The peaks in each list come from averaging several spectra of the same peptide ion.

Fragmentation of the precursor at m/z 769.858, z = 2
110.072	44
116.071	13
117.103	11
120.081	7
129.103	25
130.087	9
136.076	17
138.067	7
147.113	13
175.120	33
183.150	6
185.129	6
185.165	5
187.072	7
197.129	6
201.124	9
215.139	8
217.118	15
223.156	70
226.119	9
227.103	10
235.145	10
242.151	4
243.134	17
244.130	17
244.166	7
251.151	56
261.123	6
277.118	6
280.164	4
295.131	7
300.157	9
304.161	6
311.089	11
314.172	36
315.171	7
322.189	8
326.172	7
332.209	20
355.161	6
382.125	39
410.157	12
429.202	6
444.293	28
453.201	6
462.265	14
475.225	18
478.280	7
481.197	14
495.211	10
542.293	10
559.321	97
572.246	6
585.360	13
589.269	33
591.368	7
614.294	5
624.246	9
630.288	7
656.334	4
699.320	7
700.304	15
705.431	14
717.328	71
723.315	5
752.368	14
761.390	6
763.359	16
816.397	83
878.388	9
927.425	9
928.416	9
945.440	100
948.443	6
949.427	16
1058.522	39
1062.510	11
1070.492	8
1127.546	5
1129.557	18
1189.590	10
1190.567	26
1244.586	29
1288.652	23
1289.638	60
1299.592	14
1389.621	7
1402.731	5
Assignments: 175.12 is y1; 304.16 is y2; 475.23 is y4; 589.27 is y5; 717.33 is y6; 816.40 is y7; 945.44 is y8; 1058.52 is y9; 1129.56 is y10; 1244.59 is y11; 295.13 is b2; 410.16 is b3; 481.20 is b4; 723.32 is b6; 572.25 is y5-17; 699.32 is y6-18; 700.30 is y6-17; 927.43 is y8-18; 928.42 is y8-17; 277.12 is b2-18; 453.20 is a4; 300.16 is int(DAL); 314.17 is int(ALE); 382.13 is int(Y[Dioxidation]DA); 429.20 is int(DALE); 495.21 is int(Y[Dioxidation]DAL); 136.08 is immonium Y; 315.17 is int(ALE) 13C
Hits:
  VY[Dioxidation]DALEVQNGNER (99%)
Formula: C63H99N19O26 | Calculated mass: 1537.7009 Da | Intensity explained: 42% | Protein match: ATP synthase subunit beta (atpD, P0ABB4) | Taxon: Escherichia coli

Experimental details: The sample was obtained from Escherichia coli. Fragmented by HCD.